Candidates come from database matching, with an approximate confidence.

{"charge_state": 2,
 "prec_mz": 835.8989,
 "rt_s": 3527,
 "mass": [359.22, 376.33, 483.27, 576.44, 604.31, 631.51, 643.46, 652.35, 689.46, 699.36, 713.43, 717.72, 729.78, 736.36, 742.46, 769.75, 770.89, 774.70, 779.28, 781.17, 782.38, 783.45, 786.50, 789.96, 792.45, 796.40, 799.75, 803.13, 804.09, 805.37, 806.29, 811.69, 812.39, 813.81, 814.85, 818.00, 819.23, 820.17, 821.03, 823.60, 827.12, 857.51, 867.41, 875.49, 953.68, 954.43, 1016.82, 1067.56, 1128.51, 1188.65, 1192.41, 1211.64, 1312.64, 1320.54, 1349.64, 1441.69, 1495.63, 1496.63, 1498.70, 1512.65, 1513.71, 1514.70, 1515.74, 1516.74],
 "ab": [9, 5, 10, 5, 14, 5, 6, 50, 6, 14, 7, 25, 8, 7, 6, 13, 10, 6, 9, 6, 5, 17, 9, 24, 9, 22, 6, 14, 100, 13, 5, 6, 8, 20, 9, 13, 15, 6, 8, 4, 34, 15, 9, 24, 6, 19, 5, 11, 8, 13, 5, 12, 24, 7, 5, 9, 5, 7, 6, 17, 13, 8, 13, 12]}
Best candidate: (tmt)-ETGSISAPSEC(cam)FR(cit) - unlikely
Precursor neutral mass: 1669.783 Da
Marked peaks: 827.12 -> precursor-H2O^2; 875.49 -> b(7); 1312.64 -> y(12); 796.40 -> y(6); 954.43 -> y(8); 857.51 -> b(7)-H2O; 699.36 -> y(5); 604.31 -> b(4); 1188.65 -> b(10); 1211.64 -> y(11); 1067.56 -> y(9); 483.27 -> y(3); 359.22 -> b(1); 779.28 -> y(6)-NH3; 867.41 -> y(7); 786.50 -> b(6)-H2O; 689.46 -> a(5); 576.44 -> a(4); 1495.63 -> b(12)

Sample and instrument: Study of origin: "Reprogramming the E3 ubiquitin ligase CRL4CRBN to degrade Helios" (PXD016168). Origin (species): Homo sapiens. Recorded for this sample: run type: fraction series; strain: Jurkat; material: cells; health: T-cell acute lymphoblastic leukemia cell line; time: 4 hours; tmt channels: vehicle (DMSO) x3, ALV1 1 µM, ALV2 1 µM; fraction: 24. Protease for the digest: trypsin. Acquisition: CID on Orbitrap Fusion Lumos. MS2 resolution: low (0.5 m/z tolerance).